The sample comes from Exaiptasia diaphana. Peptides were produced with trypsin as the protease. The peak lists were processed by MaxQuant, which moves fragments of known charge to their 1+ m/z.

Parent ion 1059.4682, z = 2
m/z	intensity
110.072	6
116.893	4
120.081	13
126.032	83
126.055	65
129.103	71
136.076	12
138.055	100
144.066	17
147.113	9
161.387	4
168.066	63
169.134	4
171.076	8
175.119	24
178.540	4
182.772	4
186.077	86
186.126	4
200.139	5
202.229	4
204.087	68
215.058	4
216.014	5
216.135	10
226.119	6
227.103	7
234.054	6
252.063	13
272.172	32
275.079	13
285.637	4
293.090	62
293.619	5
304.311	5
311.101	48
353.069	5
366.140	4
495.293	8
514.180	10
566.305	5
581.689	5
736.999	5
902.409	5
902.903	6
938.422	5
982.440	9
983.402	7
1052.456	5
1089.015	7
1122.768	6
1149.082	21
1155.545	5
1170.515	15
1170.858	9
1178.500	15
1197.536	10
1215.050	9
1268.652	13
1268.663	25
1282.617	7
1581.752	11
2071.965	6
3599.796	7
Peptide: no confident match